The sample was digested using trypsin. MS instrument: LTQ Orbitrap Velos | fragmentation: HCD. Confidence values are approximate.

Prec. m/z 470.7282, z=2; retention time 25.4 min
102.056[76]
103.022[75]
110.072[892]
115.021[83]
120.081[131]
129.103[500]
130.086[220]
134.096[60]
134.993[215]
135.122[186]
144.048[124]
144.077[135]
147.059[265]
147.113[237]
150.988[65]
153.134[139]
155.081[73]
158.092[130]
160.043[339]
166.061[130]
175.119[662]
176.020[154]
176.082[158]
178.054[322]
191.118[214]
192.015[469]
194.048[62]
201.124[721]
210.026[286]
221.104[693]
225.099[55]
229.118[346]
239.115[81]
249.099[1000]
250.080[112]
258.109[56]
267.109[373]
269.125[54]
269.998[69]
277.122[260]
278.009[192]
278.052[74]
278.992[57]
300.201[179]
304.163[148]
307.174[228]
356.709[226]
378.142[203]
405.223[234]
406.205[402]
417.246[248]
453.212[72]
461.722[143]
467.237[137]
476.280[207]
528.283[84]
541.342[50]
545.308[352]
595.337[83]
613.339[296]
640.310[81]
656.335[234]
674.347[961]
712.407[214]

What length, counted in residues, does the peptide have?
A total of 7 residues.

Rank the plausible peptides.
* EHEQIER 0.99

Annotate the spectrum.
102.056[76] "a1+"
103.022[75] "none"
110.072[892] "immonium H"
115.021[83] "none"
120.081[131] "none"
129.103[500] "none"
130.086[220] "none"
134.096[60] "none"
134.993[215] "none"
135.122[186] "none"
144.048[124] "none"
144.077[135] "none"
147.059[265] "none"
147.113[237] "none"
150.988[65] "none"
153.134[139] "none"
155.081[73] "none"
158.092[130] "y1-NH3+"
160.043[339] "none"
166.061[130] "none"
175.119[662] "y1+"
176.020[154] "none"
176.082[158] "none"
178.054[322] "none"
191.118[214] "none"
192.015[469] "none"
194.048[62] "none"
201.124[721] "none"
210.026[286] "none"
221.104[693] "none"
225.099[55] "none"
229.118[346] "none"
239.115[81] "a2+"
249.099[1000] "b2-H2O+"
250.080[112] "none"
258.109[56] "none"
267.109[373] "b2+"
269.125[54] "none"
269.998[69] "none"
277.122[260] "none"
278.009[192] "none"
278.052[74] "none"
278.992[57] "none"
300.201[179] "none"
304.163[148] "y2+"
307.174[228] "none"
356.709[226] "none"
378.142[203] "b3-H2O+"
405.223[234] "none"
406.205[402] "y6++"
417.246[248] "y3+"
453.212[72] "none"
461.722[143] "prec-H2O++"
467.237[137] "none"
476.280[207] "none"
528.283[84] "y4-NH3+"
541.342[50] "none"
545.308[352] "y4+"
595.337[83] "none"
613.339[296] "none"
640.310[81] "none"
656.335[234] "y5-H2O+"
674.347[961] "y5+"
712.407[214] "none"

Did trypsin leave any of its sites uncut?
It has none.

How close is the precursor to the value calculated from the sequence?
+0.9 ppm, based on a calculated m/z of 470.7278.

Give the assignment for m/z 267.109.
m/z 267.109 is assigned as b2+, that is, the first 2 residues (EH), charge 1+.